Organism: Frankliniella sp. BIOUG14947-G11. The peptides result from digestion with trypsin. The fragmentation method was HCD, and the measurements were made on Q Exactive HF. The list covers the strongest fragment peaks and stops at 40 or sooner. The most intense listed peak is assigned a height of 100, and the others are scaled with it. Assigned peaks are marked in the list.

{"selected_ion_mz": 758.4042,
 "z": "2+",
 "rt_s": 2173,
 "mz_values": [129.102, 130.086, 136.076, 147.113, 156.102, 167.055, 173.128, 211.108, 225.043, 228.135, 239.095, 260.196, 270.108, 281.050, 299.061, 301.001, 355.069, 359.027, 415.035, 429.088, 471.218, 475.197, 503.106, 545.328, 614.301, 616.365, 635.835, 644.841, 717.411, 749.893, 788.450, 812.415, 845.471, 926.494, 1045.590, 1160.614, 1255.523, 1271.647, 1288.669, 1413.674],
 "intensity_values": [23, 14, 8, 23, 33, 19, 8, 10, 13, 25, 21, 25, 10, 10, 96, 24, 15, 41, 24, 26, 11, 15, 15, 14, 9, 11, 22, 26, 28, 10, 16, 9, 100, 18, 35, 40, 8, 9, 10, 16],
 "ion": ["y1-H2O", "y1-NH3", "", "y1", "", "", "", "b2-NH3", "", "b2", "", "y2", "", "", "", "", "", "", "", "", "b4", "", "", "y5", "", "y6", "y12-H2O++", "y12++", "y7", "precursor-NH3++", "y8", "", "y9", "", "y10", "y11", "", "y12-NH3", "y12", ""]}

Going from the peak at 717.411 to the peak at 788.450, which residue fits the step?
Subtraction gives 71.039, which matches the residue mass of alanine (A) (71.037).

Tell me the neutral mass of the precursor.
With 1.00728 as the proton mass, (m/z − 1.00728) × 2 = 1514.794 Da.

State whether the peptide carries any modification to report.
Yes. The peptide carries the following: lactylation on K5.

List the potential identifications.
LNQDK(+72.02)GATAGDIIK
Match confidence: 90%

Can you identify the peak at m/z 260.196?
The peak at m/z 260.196 belongs to y2, i.e. the last 2 residues (IK), charge 1+.